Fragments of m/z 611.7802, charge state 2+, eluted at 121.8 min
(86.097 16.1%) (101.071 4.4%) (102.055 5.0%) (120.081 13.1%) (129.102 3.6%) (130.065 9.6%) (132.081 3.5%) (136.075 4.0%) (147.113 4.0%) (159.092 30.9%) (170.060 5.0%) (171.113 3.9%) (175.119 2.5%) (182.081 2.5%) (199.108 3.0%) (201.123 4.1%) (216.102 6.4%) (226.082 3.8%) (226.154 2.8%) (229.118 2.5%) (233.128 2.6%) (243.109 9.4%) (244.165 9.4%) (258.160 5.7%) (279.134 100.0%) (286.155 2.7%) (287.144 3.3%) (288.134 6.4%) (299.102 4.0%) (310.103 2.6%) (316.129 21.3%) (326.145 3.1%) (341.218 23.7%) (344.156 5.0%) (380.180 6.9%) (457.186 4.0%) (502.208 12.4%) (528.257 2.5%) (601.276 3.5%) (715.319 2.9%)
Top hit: WEWVNQTPY
How sure: secure
Competing matches: none found
Elemental formula: C59H75N13O16
Monoisotopic mass: 1221.5455 Da
Precursor error: +0.3 ppm
Backbone bonds with an ion: 7 of 8
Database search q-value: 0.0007
Source protein: C-type lectin domain-containing protein (LOC127359033, A0A8P4KMY6)
Organism: Dicentrarchus labrax
Specificity: one end was not made by the enzyme
Peaks accounted for:
Imm-Q	101.07
Imm-E	102.06
Imm-Y	136.08
Imm-W	159.09
int TP-CO	171.11
y1+	182.08
int TP	199.11
int NQ	243.11
int WV-CO	258.16
y2+	279.13
int WV	286.16
a2+	288.13
b2+	316.13
int NQT-H2O	326.15
int NQT	344.16
y3+	380.18
b3+	502.21
int WVNQ	528.26
b4+	601.28
b5+	715.32

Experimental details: The origin of the sample is Dicentrarchus labrax. Sample details: material: liver; time: 85 days of feeding. The peptides come from proteins digested with trypsin. Acquired on Q Exactive.